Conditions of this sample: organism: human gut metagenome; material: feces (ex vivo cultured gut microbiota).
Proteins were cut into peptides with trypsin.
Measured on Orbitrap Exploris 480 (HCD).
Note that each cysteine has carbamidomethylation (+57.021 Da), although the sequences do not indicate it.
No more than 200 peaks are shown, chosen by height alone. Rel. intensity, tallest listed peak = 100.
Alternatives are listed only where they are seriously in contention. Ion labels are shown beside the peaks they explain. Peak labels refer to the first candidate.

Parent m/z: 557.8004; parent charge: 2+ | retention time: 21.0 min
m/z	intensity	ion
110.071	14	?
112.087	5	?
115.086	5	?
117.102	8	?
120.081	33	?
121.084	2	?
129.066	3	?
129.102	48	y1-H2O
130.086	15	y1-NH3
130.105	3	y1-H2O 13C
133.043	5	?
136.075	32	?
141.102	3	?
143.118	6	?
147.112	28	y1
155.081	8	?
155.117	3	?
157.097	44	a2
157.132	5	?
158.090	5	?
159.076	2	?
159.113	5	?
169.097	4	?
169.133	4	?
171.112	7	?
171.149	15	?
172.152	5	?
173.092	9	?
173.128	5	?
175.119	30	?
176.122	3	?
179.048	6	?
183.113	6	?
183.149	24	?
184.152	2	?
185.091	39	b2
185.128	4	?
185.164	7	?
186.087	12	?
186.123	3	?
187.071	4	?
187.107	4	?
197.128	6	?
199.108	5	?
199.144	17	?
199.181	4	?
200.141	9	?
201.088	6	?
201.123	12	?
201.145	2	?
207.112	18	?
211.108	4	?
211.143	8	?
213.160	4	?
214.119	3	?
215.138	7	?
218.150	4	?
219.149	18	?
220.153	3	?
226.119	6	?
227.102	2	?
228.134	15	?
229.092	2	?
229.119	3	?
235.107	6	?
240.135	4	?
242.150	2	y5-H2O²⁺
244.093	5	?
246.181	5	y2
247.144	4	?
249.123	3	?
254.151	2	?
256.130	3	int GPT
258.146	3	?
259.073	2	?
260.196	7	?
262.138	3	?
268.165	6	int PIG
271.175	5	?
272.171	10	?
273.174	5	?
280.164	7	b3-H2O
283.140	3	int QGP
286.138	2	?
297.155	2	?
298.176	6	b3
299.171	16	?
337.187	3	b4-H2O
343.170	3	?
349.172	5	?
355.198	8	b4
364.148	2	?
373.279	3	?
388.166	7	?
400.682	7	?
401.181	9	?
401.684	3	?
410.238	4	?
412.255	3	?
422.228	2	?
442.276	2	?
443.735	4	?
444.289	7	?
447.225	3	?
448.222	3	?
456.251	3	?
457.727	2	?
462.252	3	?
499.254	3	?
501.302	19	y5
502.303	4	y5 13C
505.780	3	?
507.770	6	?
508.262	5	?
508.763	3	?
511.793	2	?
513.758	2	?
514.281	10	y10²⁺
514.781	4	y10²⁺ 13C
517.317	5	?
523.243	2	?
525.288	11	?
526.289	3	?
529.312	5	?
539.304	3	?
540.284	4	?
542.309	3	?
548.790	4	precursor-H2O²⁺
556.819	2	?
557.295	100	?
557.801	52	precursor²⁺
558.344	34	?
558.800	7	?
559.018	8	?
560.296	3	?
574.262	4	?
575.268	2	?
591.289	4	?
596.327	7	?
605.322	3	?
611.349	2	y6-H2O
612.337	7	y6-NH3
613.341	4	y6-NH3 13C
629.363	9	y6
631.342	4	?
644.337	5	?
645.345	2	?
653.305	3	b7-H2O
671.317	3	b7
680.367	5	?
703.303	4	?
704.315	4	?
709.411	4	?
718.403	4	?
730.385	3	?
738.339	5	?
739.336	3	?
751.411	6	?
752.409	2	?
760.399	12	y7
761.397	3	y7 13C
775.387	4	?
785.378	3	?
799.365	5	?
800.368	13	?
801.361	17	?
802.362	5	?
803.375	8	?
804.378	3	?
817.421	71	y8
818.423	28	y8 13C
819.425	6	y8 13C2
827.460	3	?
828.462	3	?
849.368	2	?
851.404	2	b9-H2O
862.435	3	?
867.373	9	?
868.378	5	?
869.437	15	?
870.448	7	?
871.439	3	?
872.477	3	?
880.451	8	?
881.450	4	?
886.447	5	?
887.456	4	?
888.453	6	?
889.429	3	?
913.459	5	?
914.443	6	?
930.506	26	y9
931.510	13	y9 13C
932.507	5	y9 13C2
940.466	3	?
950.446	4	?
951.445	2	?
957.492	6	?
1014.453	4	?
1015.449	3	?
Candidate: SPIGMQGPTVK, probability 99%
Mods: none
Calculated monoisotopic mass: 1113.5852 Da
Bond coverage: 9 of 10
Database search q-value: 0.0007
Observed mass: 1113.586 Da